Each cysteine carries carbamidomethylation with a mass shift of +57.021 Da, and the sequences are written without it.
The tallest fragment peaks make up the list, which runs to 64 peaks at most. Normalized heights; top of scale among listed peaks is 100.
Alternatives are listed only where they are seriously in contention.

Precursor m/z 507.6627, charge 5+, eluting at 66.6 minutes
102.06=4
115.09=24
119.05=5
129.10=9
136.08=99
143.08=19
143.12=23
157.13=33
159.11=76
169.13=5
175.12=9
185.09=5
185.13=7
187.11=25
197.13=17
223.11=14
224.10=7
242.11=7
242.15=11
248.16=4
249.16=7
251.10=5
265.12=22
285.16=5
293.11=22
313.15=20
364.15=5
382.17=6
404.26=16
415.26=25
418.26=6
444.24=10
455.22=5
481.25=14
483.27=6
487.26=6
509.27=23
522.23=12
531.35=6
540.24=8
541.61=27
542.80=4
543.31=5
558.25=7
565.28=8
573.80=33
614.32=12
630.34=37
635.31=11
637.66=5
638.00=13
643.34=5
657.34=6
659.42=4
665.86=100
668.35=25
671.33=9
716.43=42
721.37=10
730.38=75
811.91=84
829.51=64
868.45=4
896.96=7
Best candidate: AAVPSGASTGIYEALELRDNDKTR, 0.99
Modifications: none; Molecular formula: C107H176N32O39; Calculated monoisotopic mass: 2533.2772 Da; Intensity explained: 62%; From protein: Alpha-enolase (ENO1, P06733); Residues: 33-56; Taxon: Homo sapiens; Measured neutral mass: 2533.277 Da; Order taken from the database: P4-T9, L17-D21, K22-T23
What each peak is:
mz,ion
665.86,y11(2+)
136.08,immonium Y
811.91,y13(2+)
730.38,y12(2+)
630.34,y10(2+)
157.13,int. AL-28
573.80,y9(2+)
541.61,y13(3+)
115.09,a2
509.27,y8(2+)
293.11,int. YE
265.12,int. YE-28
313.15,int. PSGA
143.08,b2
197.13,int. VP
404.26,y3
242.15,b3
721.37,y12-18(2+)
444.24,y11(3+)
175.12,y1
565.28,y9-17(2+)
242.11,int. PSG
185.13,int. AL
224.10,int. PSG-18
896.96,y15(2+)
657.34,y11-17(2+)
487.26,y12(3+)
364.15,int. YEA
169.13,int. VP-28
185.09,int. PS
102.06,immonium E
868.45,y14(2+)

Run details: Taxonomy: Homo sapiens. Sample conditions: clinical group: acute myeloid leukemia; method: Q Exactive LC-MS/MS. Protease used: trypsin. The experiment used HCD for fragmentation.